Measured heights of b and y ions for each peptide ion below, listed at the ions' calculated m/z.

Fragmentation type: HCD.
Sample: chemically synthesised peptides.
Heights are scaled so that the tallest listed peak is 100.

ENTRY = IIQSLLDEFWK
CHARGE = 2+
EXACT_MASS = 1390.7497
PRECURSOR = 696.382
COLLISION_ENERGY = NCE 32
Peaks
147.113 : 22 "y1+"
227.175 : 68 "b2+"
333.192 : 55 "y2+"
355.234 : 28 "b3+"
419.211 : 2 "y6++"
442.266 : 17 "b4+"
475.753 : 2 "y7++"
480.261 : 37 "y3+"
555.350 : 5 "b5+"
583.298 : 5 "y9++"
609.303 : 43 "y4+"
639.840 : 1 "y10++"
668.434 : 1 "b6+"
724.330 : 68 "y5+"
783.461 : 1 "b7+"
837.414 : 75 "y6+"
950.498 : 34 "y7+"
1037.530 : 100 "y8+"
1165.589 : 59 "y9+"
1278.673 : 9 "y10+"

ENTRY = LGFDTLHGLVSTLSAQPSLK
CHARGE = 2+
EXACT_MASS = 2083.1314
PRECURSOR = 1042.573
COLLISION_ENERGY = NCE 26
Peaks
147.113 : 4 "y1+"
260.197 : 3 "y2+"
347.229 : 2 "y3+"
433.208 : 6 "b4+"
444.282 : 100 "y4+"
534.256 : 8 "b5+"
572.340 : 11 "y5+"
643.377 : 11 "y6+"
647.340 : 11 "b6+"
677.872 : 2 "b13++"
719.407 : 29 "y14++"
730.409 : 23 "y7+"
775.949 : 5 "y15++"
784.399 : 55 "b7+"
820.936 : 8 "b16++"
826.473 : 19 "y16++"
841.420 : 13 "b8+"
843.493 : 9 "y8+"
869.462 : 2 "b17++"
883.986 : 7 "y17++"
912.978 : 3 "b18++"
944.541 : 10 "y9+"
954.504 : 28 "b9+"
957.520 : 6 "y18++"
969.520 : 4 "b19++"
986.031 : 7 "y19++"
1031.573 : 45 "y10+"
1053.573 : 38 "b10+"
1130.642 : 27 "y11+"
1140.605 : 5 "b11+"
1241.652 : 5 "b12+"
1243.726 : 11 "y12+"
1300.747 : 64 "y13+"
1354.737 : 9 "b13+"
1437.806 : 42 "y14+"
1441.769 : 5 "b14+"
1512.806 : 10 "b15+"
1550.890 : 6 "y15+"
1640.864 : 52 "b16+"
1824.949 : 3 "b18+"
1938.033 : 2 "b19+"

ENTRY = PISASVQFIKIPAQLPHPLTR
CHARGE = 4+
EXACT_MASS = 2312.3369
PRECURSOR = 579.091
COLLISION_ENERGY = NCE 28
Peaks
211.144 : 25 "b2+"
298.176 : 3 "b3+"
360.711 : 8 "y6++"
486.303 : 11 "y4+"
555.314 : 3 "b6+"
565.327 : 26 "y10++"
587.017 : 4 "y15+++"
621.870 : 6 "y11++"
623.362 : 4 "y5+"
641.382 : 3 "b12++"
649.051 : 22 "y17+++"
672.730 : 12 "y18+++"
683.372 : 4 "b7+"
685.917 : 13 "y12++"
701.741 : 100 "y19+++"
720.415 : 19 "y6+"
739.435 : 10 "y20+++"
742.459 : 3 "y13++"
815.993 : 7 "y14++"
880.023 : 4 "y15++"
943.525 : 3 "b9+"
973.073 : 3 "y17++"
1129.648 : 3 "y10+"

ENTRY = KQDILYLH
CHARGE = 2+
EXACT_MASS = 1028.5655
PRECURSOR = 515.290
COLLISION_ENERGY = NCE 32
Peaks
156.077 : 100 "y1+"
257.161 : 4 "b2+"
269.161 : 23 "y2+"
372.188 : 4 "b3+"
432.224 : 10 "y3+"
485.272 : 5 "b4+"
545.308 : 10 "y4+"
598.356 : 5 "b5+"
658.392 : 4 "y5+"
761.419 : 10 "b6+"
773.419 : 12 "y6+"
874.503 : 5 "b7+"
901.478 : 6 "y7+"

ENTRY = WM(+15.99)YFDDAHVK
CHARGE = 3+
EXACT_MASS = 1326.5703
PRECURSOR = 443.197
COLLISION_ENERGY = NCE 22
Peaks
147.113 : 24 "y1+"
192.124 : 15 "y3++"
227.642 : 100 "y4++"
246.181 : 22 "y2+"
285.156 : 65 "y5++"
334.122 : 48 "b2+"
342.669 : 19 "y6++"
383.240 : 24 "y3+"
454.277 : 29 "y4+"
497.185 : 18 "b3+"
497.735 : 85 "y8++"
541.705 : 9 "b8++"
569.304 : 33 "y5+"
571.253 : 71 "y9++"
591.240 : 9 "b9++"
644.254 : 9 "b4+"
684.331 : 52 "y6+"
759.281 : 7 "b5+"
831.400 : 27 "y7+"
874.308 : 7 "b6+"
945.345 : 1 "b7+"
994.463 : 3 "y8+"

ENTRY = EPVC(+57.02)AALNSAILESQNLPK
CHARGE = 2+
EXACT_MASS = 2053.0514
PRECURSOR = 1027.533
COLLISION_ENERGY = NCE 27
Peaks
147.113 : 6 "y1+"
227.103 : 7 "b2+"
244.166 : 98 "y2+"
326.171 : 4 "b3+"
357.250 : 14 "y3+"
471.293 : 14 "y4+"
486.202 : 13 "b4+"
557.239 : 21 "b5+"
599.351 : 12 "y5+"
628.276 : 32 "b6+"
686.383 : 54 "y6+"
741.360 : 29 "b7+"
815.426 : 47 "y7+"
855.403 : 16 "b8+"
864.951 : 7 "y16++"
914.485 : 8 "y17++"
928.510 : 83 "y8+"
1013.472 : 9 "b10+"
1041.594 : 47 "y9+"
1112.631 : 41 "y10+"
1126.556 : 13 "b11+"
1199.663 : 54 "y11+"
1239.640 : 8 "b12+"
1313.706 : 100 "y12+"
1368.683 : 7 "b13+"
1426.790 : 57 "y13+"
1497.827 : 47 "y14+"
1568.864 : 20 "y15+"
1728.895 : 13 "y16+"
1810.900 : 6 "b17+"

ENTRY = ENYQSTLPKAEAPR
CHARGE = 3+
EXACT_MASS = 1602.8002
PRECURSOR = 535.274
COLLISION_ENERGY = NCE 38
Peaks
175.119 : 9 "y1+"
244.093 : 13 "b2+"
272.172 : 10 "y2+"
336.195 : 14 "y6++"
343.209 : 27 "y3+"
384.722 : 75 "y7++"
407.156 : 2 "b3+"
441.264 : 9 "y8++"
472.251 : 17 "y4+"
491.788 : 3 "y9++"
535.304 : 18 "y10++"
543.289 : 61 "y5+"
599.333 : 5 "y11++"
671.383 : 21 "y6+"
680.865 : 2 "y12++"
768.436 : 100 "y7+"
881.520 : 8 "y8+"
982.568 : 6 "y9+"
1069.600 : 11 "y10+"
1197.659 : 1 "y11+"

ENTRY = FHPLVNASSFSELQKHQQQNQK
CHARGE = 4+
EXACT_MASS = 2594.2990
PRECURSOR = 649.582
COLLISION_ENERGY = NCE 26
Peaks
147.113 : 6 "y1+"
285.135 : 45 "b2+"
354.695 : 2 "b6++"
390.214 : 4 "b7++"
495.271 : 2 "b4+"
499.259 : 4 "y12+++"
517.273 : 4 "y4+"
519.776 : 2 "y8++"
548.281 : 5 "y13+++"
577.292 : 5 "y14+++"
594.340 : 3 "b5+"
606.303 : 5 "y15+++"
629.982 : 2 "y16+++"
645.331 : 10 "y5+"
667.996 : 2 "y17+++"
704.868 : 7 "y11++"
708.383 : 7 "b6+"
748.384 : 24 "y12++"
771.065 : 100 "y20+++"
773.390 : 4 "y6+"
779.420 : 8 "b7+"
821.918 : 16 "y13++"
865.434 : 22 "y14++"
866.452 : 7 "b8+"
908.950 : 15 "y15++"
910.449 : 2 "y7+"
944.469 : 5 "y16++"
953.484 : 5 "b9+"
1001.490 : 7 "y17++"
1051.025 : 9 "y18++"
1107.567 : 4 "y19++"

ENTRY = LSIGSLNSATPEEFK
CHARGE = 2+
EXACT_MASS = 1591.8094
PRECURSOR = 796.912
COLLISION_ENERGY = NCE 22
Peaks
147.113 : 9 "y1+"
201.123 : 18 "b2+"
294.181 : 25 "y2+"
314.207 : 4 "b3+"
371.229 : 15 "b4+"
423.224 : 12 "y3+"
458.261 : 11 "b5+"
511.743 : 1 "y9++"
552.266 : 3 "y4+"
568.285 : 2 "y10++"
571.345 : 12 "b6+"
611.801 : 1 "y11++"
640.312 : 5 "y12++"
649.319 : 100 "y5+"
685.388 : 10 "b7+"
696.854 : 63 "y13++"
740.370 : 12 "y14++"
750.367 : 36 "y6+"
772.420 : 6 "b8+"
821.404 : 22 "y7+"
843.457 : 5 "b9+"
908.436 : 34 "y8+"
944.505 : 14 "b10+"
1022.479 : 45 "y9+"
1135.563 : 15 "y10+"
1170.600 : 2 "b12+"
1222.595 : 14 "y11+"
1279.616 : 31 "y12+"
1299.643 : 3 "b13+"
1392.701 : 3 "y13+"
1446.711 : 1 "b14+"
1479.733 : 1 "y14+"

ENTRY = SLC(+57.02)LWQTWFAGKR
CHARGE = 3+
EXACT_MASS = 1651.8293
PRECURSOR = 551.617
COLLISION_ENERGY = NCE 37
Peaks
175.119 : 45 "y1+"
201.123 : 39 "b2+"
289.674 : 3 "y5++"
360.235 : 20 "y3+"
361.154 : 22 "b3+"
431.272 : 41 "y4+"
497.267 : 5 "y8++"
578.341 : 82 "y5+"
590.307 : 18 "y9++"
646.849 : 5 "y10++"
726.864 : 4 "y11++"
764.420 : 64 "y6+"
865.468 : 100 "y7+"
993.526 : 68 "y8+"
1179.606 : 47 "y9+"

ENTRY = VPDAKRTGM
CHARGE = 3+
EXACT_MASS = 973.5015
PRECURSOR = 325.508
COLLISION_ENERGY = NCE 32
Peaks
150.058 : 6 "y1+"
207.080 : 4 "y2+"
296.665 : 4 "y5++"
332.184 : 18 "y6++"
389.697 : 11 "y7++"
438.224 : 13 "y8++"
464.229 : 25 "y4+"
592.324 : 25 "y5+"
663.361 : 77 "y6+"
778.388 : 100 "y7+"

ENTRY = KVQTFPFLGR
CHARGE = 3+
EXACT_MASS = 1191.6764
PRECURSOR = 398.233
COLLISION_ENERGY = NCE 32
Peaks
173.116 : 1 "y3++"
175.119 : 17 "y1+"
228.171 : 3 "b2+"
229.142 : 1 "b4++"
232.140 : 19 "y2+"
295.176 : 21 "y5++"
345.224 : 57 "y3+"
356.229 : 8 "b3+"
457.277 : 28 "b4+"
492.293 : 63 "y4+"
589.346 : 100 "y5+"
604.345 : 24 "b5+"
701.398 : 1 "b6+"
736.414 : 1 "y6+"
848.466 : 1 "b7+"

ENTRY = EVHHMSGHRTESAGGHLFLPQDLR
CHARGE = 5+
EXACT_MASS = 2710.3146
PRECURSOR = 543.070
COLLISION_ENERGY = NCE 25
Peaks
175.119 : 3 "y1+"
229.118 : 3 "b2+"
288.203 : 52 "y2+"
314.674 : 56 "y5++"
361.158 : 1 "b6++"
366.177 : 3 "b3+"
371.216 : 9 "y6++"
403.230 : 22 "y3+"
487.221 : 1 "b13+++"
501.293 : 3 "y8++"
503.236 : 5 "b4+"
531.289 : 14 "y4+"
570.922 : 41 "b16+++"
608.617 : 30 "b17+++"
628.341 : 100 "y5+"
645.338 : 2 "y17+++"
657.639 : 34 "b18+++"
664.345 : 4 "y18+++"
693.356 : 7 "y19+++"
695.334 : 20 "b19+++"
705.878 : 2 "y13++"
727.685 : 2 "b20+++"
737.036 : 2 "y20+++"
741.425 : 18 "y6+"
787.350 : 6 "b15++"
855.879 : 6 "b16++"
888.494 : 11 "y7+"

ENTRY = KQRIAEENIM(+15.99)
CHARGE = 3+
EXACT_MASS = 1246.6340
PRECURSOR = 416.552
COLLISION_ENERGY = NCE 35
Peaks
166.053 : 100 "y1+"
279.137 : 4 "y2+"
299.195 : 2 "b5++"
363.716 : 7 "b6++"
413.262 : 3 "b3+"
428.238 : 18 "b7++"
485.259 : 50 "b8++"
526.346 : 2 "b4+"
541.801 : 4 "b9++"
597.383 : 2 "b5+"
726.426 : 4 "b6+"
855.468 : 7 "b7+"
969.511 : 19 "b8+"